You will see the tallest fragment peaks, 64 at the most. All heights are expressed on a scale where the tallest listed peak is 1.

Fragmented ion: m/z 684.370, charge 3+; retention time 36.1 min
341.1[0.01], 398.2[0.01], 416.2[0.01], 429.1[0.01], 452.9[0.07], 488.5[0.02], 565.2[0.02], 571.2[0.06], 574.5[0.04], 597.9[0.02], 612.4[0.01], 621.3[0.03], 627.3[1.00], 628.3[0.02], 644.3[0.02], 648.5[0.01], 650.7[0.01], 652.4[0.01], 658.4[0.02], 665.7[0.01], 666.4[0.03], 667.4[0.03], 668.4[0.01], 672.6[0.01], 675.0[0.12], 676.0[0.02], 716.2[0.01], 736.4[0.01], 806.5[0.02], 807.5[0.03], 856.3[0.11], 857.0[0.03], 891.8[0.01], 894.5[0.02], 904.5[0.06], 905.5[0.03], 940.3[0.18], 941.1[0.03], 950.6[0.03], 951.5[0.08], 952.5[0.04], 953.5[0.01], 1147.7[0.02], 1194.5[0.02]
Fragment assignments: 904.5 y8 | 856.3 y16 2+ | 571.2 y16 3+ | 940.3 y18 2+ +PA | 627.3 y18 3+ | 574.5 b12 2+ | 667.4 a7 | 905.5 y8 isotope
Proposed sequence: TAPAPQEKPVGAPAN[+0.9840]TVVFR (fairly confident)
Mods: deamidation on N15
Elemental formula: C92H147N25O28
Bonds covered: 3 of 19
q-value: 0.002
Measured neutral mass: 2050.088 Da

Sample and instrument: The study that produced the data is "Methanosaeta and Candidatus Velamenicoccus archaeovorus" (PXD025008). The peptides result from digestion with trypsin. Fragment spectra were generated by CID and measured on LTQ Orbitrap Velos. Fragment m/z values are accurate only to about 0.5.